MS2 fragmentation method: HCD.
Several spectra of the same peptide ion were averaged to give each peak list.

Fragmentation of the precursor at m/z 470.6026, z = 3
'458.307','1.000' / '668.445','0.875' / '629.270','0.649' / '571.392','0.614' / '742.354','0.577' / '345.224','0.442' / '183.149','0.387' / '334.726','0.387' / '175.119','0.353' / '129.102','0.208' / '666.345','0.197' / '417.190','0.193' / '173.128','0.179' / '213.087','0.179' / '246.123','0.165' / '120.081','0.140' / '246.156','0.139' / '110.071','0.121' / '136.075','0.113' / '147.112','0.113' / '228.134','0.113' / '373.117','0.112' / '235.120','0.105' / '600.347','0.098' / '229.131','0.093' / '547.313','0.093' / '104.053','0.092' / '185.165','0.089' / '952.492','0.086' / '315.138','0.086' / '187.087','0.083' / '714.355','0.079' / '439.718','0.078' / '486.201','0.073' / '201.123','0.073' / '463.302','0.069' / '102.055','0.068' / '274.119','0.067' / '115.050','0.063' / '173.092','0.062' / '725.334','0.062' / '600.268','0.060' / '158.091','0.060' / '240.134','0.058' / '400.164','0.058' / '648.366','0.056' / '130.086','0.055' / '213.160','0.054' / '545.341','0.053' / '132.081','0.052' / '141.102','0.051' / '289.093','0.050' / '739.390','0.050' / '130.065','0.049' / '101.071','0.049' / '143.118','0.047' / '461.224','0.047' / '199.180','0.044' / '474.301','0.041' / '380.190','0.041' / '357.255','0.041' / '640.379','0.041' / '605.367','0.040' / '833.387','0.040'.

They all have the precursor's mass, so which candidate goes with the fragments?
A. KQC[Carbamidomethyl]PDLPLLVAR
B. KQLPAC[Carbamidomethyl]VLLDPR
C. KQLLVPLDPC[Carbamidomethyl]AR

A
The b and y ions that match come to 12 for A, 1 for B and 2 for C.

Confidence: almost certain, 99%
Identified fragments:
y1: 175.119
y2: 246.156
y3: 345.224
y4: 458.307
y5: 571.392
y6: 668.445
y6 2+: 334.726
b3: 417.190
b5: 629.270
b5 2+: 315.138
b6: 742.354
b8: 952.492
y1-NH3: 158.091
y2-NH3: 229.131
b2-NH3: 240.134
b2-H2O 2+: 120.081
b3-NH3: 400.164
b6-NH3: 725.334
a6: 714.355
internal-LV-CO: 185.165
internal-PD: 213.087
internal-LV: 213.160
internal-QC[Carbamidomethyl]: 289.093
internal-C[Carbamidomethyl]PD: 373.117
internal-C[Carbamidomethyl]PDL: 486.201
immonium Q: 101.071